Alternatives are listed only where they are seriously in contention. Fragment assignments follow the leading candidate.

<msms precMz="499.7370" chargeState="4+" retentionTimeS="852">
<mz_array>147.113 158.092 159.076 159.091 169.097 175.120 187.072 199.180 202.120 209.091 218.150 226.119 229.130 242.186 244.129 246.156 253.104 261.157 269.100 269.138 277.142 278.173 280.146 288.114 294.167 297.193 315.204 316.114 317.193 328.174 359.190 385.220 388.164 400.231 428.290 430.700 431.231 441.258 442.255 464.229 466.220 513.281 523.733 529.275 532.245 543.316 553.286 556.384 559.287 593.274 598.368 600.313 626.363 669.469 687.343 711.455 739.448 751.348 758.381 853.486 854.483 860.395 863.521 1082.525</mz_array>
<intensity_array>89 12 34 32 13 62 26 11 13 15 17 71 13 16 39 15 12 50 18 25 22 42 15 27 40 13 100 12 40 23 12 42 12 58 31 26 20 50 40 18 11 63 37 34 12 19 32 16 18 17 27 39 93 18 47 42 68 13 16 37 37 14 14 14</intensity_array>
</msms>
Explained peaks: y1-NH3 = 158.09, W immonium = 159.09, y1 = 175.12, y2-NH3 = 229.13, y2 = 246.16, b2-NH3 = 277.14, b4^2 = 280.15, b2 = 294.17, y3 = 317.19, y4-CH4SO = 400.23, b6^2 = 430.70, b3 = 431.23, y4 = 464.23, b7^2 = 466.22, b8^2 = 523.73, y5-CH4SO = 529.28, b4 = 559.29, y5 = 593.27, y6-CH4SO = 600.31, y7-CH4SO = 687.34, y7 = 751.35, y8-CH4SO = 758.38, b6 = 860.40
Candidates, best first:
1. HRHQWDADKASAEM[Oxidation]AAR 99%
Monoisotopic mass: 1994.9129 Da; Matched intensity: 32%; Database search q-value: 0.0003; From protein: Putative Outer membrane protein, OmpA/MotB family (NITMOv2_0198, A0A0K2G6R5); Organism: Nitrospira moscoviensis; Measured neutral mass: 1994.919 Da
Further peaks fit a co-eluting peptide: RLDQLLNK, charge 2, m/z 500.30; its peaks: y1 = 147.11, y2 = 261.16, b3 = 385.22, b4 = 513.28, b5 = 626.36, b6 = 739.45, b7 = 853.49

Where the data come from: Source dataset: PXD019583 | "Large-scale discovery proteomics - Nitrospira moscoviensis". Derived from Nitrospira moscoviensis. Sample details: strain: M-1; genome: NZ_CP011801.1; material: cells; medium: NOB mineral salts medium with nitrite; setting: membrane bioreactor, steady state; extract: membrane protein fraction (DDM solubilised). The digest was prepared with trypsin. Acquired on Q Exactive.